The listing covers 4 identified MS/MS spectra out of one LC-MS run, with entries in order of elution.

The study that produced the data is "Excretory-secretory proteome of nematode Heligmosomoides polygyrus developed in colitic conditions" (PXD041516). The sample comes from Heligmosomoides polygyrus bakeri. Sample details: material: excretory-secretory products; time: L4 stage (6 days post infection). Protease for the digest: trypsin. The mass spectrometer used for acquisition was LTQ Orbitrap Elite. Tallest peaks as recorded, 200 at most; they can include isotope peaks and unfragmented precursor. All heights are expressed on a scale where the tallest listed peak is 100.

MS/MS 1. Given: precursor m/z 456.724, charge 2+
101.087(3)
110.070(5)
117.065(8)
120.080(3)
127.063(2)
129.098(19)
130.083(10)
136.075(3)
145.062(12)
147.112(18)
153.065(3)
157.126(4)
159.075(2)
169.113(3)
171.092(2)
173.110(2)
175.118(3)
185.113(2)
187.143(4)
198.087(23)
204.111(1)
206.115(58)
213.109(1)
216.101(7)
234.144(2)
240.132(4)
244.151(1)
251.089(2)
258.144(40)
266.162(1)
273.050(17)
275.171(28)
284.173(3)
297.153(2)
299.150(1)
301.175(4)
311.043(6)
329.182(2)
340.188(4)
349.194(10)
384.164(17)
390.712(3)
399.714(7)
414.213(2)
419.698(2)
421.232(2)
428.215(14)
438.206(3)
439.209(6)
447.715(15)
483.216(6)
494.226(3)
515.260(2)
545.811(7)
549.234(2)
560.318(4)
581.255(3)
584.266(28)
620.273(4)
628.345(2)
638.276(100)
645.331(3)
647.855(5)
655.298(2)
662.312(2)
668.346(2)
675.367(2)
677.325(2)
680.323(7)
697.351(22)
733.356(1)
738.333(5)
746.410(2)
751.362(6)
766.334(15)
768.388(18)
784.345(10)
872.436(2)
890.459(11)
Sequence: GSALTADQK and a sodium ion in place of a proton (+21.982 Da), position not fixed by the fragments (0.90)
Neutral mass: 911.433 Da
Peak labels: 638.28 (b7) | 258.14 (y2-NH3) | 584.27 (y5) | 275.17 (y2) | 198.09 (b3-H2O) | 697.35 (y6) | 768.39 (y7) | 147.11 (y1) | 447.72 (p-H2O(2+)) | 766.33 (b8) | 428.22 (y8(2+)) | 145.06 (b2) | 117.07 (a2) | 680.32 (y6-NH3) | 216.10 (b3) | 751.36 (y7-NH3) | 483.22 (y4) | 620.27 (b7-H2O) | 329.18 (b4) | 159.08 (internal SA) | 419.70 (y8-NH3(2+))

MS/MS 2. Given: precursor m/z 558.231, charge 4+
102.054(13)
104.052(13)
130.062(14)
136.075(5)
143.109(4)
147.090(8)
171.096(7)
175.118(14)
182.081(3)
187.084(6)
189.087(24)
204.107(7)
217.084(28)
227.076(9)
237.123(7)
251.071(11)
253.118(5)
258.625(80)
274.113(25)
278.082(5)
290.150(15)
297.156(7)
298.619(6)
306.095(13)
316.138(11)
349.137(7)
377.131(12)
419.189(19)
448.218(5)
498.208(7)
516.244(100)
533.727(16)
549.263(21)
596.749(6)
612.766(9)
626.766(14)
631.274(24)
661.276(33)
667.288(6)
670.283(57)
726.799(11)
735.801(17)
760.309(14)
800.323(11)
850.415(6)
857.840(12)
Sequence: SKGEDPEDHAWSMEDPEDR (0.99)
Mods: none
Cleavages seen: 10 of 18
Neutral mass: 2228.895 Da
Residues whose order the peaks leave open: S1-H9
Peak labels: 516.24 (y4) | 258.63 (y4(2+)) | 670.28 (b12(2+)) | 661.28 (b12-H2O(2+)) | 631.27 (y5) | 419.19 (y3) | 735.80 (b13(2+)) | 533.73 (b10(2+)) | 290.15 (y2) | 626.77 (b11(2+)) | 760.31 (y6) | 175.12 (y1) | 104.05 (imm M) | 102.05 (imm E) | 857.84 (b15(2+)) | 316.14 (y5(2+)) | 800.32 (b14(2+)) | 726.80 (b13-H2O(2+)) | 498.21 (b9(2+))

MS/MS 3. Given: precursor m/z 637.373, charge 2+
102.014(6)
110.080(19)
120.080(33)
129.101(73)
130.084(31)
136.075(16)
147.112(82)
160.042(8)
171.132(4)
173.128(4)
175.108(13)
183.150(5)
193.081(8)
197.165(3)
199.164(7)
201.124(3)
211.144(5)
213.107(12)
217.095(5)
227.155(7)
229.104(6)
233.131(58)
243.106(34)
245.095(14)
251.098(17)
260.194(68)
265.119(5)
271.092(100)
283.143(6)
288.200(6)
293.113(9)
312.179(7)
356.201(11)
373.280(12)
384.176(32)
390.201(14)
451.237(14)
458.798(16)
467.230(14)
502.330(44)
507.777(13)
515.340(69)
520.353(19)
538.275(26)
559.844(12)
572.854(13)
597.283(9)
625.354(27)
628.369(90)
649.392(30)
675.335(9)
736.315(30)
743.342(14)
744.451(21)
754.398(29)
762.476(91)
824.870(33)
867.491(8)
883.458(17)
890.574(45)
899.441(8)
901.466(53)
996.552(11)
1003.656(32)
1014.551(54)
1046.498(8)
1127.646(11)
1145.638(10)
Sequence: [Delta:H(2)C(2)]-EDLKLEFLLK (0.85)
Mods: an acetaldehyde adduct on the N-terminus
Cleavages seen: 9 of 9
Taxon: Heligmosomoides polygyrus
Neutral mass: 1272.731 Da
Residues whose order the peaks leave open: none
Peak labels: 271.09 (b2) | 762.48 (y6) | 628.37 (p-H2O(2+)) | 147.11 (y1) | 129.10 (y1-H2O) | 260.19 (y2) | 1014.55 (b8) | 901.47 (b7) | 890.57 (y7) | 502.33 (y8(2+)) | 120.08 (imm F) | 384.18 (b3) | 1003.66 (y8) | 130.08 (y1-NH3) | 649.39 (y5) | 754.40 (b6) | 625.35 (b5) | 520.35 (y4) | 883.46 (b7-H2O) | 451.24 (b7(2+)) | 390.20 (internal LEF) | 507.78 (b8(2+)) | 559.84 (y9(2+)) | 373.28 (y3) | 1127.65 (b9)

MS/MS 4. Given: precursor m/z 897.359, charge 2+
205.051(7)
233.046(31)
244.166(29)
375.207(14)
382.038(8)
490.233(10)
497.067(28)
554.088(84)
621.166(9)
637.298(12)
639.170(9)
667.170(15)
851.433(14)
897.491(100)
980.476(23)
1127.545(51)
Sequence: [Delta:H(2)C(2)]-C[Methylthio]GC[Methylthio]DGLFETLFDMPK (0.90)
Mods: an acetaldehyde adduct on the N-terminus, methylthio (MMTS) blocking on C1 and methylthio (MMTS) blocking on C3
Cleavages seen: 10 of 14
Taxon: Heligmosomoides polygyrus
Neutral mass: 1792.703 Da
Residues whose order the peaks leave open: C1-C3, T9-L10, P14-K15
Peak labels: 554.09 (b5) | 1127.55 (y9) | 244.17 (y2) | 497.07 (b4) | 980.48 (y8) | 667.17 (b6) | 851.43 (y7) | 375.21 (y3) | 637.30 (y5) | 490.23 (y4) | 382.04 (b3)